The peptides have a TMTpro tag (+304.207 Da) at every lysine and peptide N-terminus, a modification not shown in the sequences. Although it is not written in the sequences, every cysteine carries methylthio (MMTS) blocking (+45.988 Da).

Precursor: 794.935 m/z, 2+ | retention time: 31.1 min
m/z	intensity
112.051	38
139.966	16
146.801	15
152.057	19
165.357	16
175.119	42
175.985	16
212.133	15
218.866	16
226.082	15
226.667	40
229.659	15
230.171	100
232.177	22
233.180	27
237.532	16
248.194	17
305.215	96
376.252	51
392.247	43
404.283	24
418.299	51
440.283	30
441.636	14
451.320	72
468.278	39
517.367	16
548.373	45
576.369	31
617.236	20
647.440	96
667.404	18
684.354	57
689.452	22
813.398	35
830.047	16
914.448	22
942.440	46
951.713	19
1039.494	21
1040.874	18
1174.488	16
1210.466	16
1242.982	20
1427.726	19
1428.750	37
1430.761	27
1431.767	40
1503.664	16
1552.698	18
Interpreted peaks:
m/z 451.32: y1+
m/z 647.44: y3+
m/z 468.28: b1+
m/z 684.35: b3+
m/z 813.40: b4+
m/z 942.44: b5+
m/z 1039.49: b6+
m/z 440.28: a1+
m/z 914.45: a5+
m/z 305.22: cleaved tag
Peptide matches:
1) YTDEEPVK	almost certain, 98%
Modifications: only the fixed ones
Intensity explained: 33%

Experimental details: Biological source: Homo sapiens. Conditions of this sample: strain: LNCaP; material: nuclear lysate. The protein sample was treated with trypsin for digestion. Peptides were fragmented with HCD and the spectra were recorded on Orbitrap Exploris 480.